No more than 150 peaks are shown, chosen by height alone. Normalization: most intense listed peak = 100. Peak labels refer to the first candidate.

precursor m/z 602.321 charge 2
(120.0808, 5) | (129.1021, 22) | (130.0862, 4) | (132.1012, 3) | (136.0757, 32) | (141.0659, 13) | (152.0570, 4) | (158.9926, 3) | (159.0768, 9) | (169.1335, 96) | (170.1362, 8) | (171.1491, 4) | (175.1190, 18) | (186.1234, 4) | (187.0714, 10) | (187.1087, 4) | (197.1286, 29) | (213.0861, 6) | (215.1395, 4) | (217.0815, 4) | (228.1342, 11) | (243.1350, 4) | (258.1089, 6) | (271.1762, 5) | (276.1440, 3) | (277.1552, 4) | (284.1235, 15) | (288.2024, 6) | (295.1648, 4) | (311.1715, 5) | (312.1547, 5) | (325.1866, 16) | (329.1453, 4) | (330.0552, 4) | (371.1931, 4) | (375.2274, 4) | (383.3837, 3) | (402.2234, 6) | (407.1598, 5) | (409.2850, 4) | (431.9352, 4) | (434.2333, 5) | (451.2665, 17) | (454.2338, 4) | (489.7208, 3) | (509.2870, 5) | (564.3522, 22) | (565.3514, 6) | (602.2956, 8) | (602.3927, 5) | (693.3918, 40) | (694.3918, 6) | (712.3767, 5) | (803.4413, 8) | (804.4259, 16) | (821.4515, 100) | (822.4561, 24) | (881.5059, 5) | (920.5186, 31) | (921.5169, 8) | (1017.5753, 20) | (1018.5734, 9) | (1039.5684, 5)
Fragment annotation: 175.1190 y1 +R, 288.2024 y2 +L, 451.2665 y3 +Y, 564.3522 y4 +L, 693.3918 y5 +E, 821.4515 y6 +Q, 920.5186 y7 +V, 1017.5753 y8 +P, 509.2870 y8++, 187.0714 b2 +AD, 284.1235 b3 +P, 271.1762 y2-NH3, 803.4413 y6-H2O, 804.4259 y6-NH3, 402.2234 y6-H2O++, 159.0768 a2, 169.1335 PV-CO internal, 197.1286 PV internal, 213.0861 DP internal, 215.1395 EL-CO internal, 228.1342 VQ internal, 243.1350 EL internal, 258.1089 QE internal, 277.1552 LY internal, 312.1547 DPV internal, 325.1866 PVQ internal, 371.1931 QEL internal, 136.0757 imm Y, 170.1362 PV-CO internal M+1, 565.3514 y4 M+1, 694.3918 y5 M+1, 822.4561 y6 M+1, 921.5169 y7 M+1, 1018.5734 y8 M+1
Best match: ADPVQELYLR, almost certain, 99%
PTMs: none
Theoretical neutral mass: 1202.6295 Da
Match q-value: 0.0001
Protein match: Mitochondrial F1F0 ATP synthase subunit Atp14, putative (AFUA_3G10630, Q4WXT5)
Protein positions: 36-45
Observed mass: 1202.627 Da
Residues whose order the peaks leave open: A1-D2

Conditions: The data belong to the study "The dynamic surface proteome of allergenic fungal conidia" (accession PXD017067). Enzyme used for proteolysis: trypsin. MS used: Q Exactive.